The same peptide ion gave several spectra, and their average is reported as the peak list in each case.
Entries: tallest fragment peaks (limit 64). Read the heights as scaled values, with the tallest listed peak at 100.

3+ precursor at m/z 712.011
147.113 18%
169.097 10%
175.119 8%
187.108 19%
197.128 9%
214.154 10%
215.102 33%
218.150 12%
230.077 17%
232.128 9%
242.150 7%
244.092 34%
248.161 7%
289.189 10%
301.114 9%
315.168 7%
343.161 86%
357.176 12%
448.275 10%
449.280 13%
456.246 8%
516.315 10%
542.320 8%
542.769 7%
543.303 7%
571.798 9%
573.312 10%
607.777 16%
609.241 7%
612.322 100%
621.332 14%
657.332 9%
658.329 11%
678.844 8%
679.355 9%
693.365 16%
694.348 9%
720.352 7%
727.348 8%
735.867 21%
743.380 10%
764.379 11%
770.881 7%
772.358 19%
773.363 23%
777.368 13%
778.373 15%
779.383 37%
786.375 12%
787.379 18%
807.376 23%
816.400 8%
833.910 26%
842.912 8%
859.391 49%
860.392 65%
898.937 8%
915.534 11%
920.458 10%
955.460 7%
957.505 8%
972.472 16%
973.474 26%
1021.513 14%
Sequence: VDQLSND[Carbamidomethyl]VNAM[Oxidation]RSDVQAAK
ID confidence: 55%
Alternatives: VDQLSNDVNAM[Oxidation]RSD[Carbamidomethyl]VQAAK, probability 45%
Too few site-determining ions to place the modification firmly.
From protein: Major outer membrane lipoprotein Lpp (lpp, P69776); Location: 41-59
Peak annotations, taking the likeliest candidate: 147.113 is y(1) | 218.150 is y(2) | 289.189 is y(3) | 516.315 is y(5) | 1021.513 is y(9) | 215.102 is b(2) | 343.161 is b(3) | 456.246 is b(4) | 859.391 is b(15)^2 | 957.505 is y(9)-CH4SO | 787.379 is y(14)-H2O^2 | 187.108 is a(2) | 315.168 is a(3) | 357.176 is int(DQL)

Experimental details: The sample is from Escherichia coli. Spectra were acquired by HCD fragmentation.